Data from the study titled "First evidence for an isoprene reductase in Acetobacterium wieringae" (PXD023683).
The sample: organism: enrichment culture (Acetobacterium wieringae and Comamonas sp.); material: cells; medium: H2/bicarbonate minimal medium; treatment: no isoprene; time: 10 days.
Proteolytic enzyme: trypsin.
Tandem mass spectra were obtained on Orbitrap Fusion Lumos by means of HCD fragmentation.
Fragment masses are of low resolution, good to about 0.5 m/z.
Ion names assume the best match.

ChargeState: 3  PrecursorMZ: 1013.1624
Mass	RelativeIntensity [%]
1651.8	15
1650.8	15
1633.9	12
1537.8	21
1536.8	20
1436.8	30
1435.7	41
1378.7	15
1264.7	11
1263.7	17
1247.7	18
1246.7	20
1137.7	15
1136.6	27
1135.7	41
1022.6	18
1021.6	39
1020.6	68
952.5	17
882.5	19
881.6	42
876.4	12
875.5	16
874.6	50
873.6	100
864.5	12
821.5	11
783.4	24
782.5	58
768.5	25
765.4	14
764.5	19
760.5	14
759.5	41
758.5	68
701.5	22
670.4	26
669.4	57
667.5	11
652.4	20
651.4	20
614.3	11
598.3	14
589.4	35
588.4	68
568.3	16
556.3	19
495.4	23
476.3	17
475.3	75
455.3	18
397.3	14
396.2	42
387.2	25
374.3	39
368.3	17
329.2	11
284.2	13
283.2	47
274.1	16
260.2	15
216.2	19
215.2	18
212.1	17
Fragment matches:
215.2,b2
260.2,y2
374.3,y3
387.2,b4
475.3,y4
476.3,y4 iso1
568.3,y10++
588.4,y5
589.4,y5 iso1
598.3,b6
651.4,b7-H2O
652.4,b7-NH3
669.4,b7
670.4,b7 iso1
701.5,y6
758.5,y7
759.5,y7 iso1
764.5,b8-H2O
782.5,b8
783.4,b8 iso1
821.5,b17-H2O++
864.5,b9-NH3
873.6,y8
874.6,y8 iso1
881.6,b9
882.5,b9 iso1
952.5,b10
1020.6,y9
1021.6,y9 iso1
1135.7,y10
1136.6,y10 iso1
1246.7,y11-NH3
1247.7,y11-NH3 iso1
1263.7,y11
1264.7,y11 iso1
1378.7,y12
1435.7,y13
1436.8,y13 iso1
1536.8,y14
1537.8,y14 iso1
1650.8,y15
1651.8,y15 iso1
Peptide candidates:
1) LTGDPNAIVATGNYNTGDQDFN(+0.98)GILTNIK (prob. 95%)
PTMs: deamidation on N22 | Monoisotopic mass: 3036.4676 Da | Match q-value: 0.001 | Observed mass: 3036.465 Da | Order not fixed by the main ion series: L1-T2, G3-D4, P5-N6, T11-Y14, I28-K29